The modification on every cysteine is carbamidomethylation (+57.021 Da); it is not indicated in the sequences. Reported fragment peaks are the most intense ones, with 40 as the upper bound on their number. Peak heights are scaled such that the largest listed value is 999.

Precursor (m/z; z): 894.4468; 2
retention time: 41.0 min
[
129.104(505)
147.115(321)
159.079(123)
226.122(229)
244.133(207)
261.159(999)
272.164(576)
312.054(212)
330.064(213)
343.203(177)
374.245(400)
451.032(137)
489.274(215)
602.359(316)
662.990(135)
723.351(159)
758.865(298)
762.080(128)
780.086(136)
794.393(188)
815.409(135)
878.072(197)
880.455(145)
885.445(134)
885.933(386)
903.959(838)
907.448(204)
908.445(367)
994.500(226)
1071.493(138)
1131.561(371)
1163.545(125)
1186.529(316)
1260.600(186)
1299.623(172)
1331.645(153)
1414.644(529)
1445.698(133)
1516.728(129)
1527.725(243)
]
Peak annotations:
129.10 y1-H2O
147.12 y1
159.08 b2
244.13 y2-NH3
261.16 y2
272.16 b3
343.20 b4
374.25 y3
489.27 y4
602.36 y5
723.35 y12(2+)
758.87 y13(2+)
794.39 b8
815.41 y14(2+)
880.46 y7
885.45 parent-H2O(2+)
885.93 parent-NH3(2+)
994.50 y8
1071.49 b10
1131.56 y9
1186.53 b11
1260.60 y10
1299.62 b12
1331.65 y11
1414.64 b13
1445.70 y12
1516.73 y13
1527.73 b14
Peptide: SAIANAEHNYDLDINK
Confidence in the match: 99%
Other contenders: none found
Modified residues: none; Formula: C76H118N22O28; Bond coverage: 14 of 15; Protein: Large ribosomal subunit protein uL22 (rplV, A0A1D2LCI4); Protein positions: 57-72; Specificity: one end was not made by the enzyme; Order not shown by the fragments: S1-A2

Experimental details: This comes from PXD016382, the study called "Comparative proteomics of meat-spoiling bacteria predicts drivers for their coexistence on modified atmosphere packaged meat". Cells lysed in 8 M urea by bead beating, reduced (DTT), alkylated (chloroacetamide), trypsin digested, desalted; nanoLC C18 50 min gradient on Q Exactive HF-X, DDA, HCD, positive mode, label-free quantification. Sample details: material: bacterial cells; medium: meat simulation medium; time: exponential growth phase. enzyme=trypsin. Spectra from Q Exactive HF-X, fragmentation method HCD.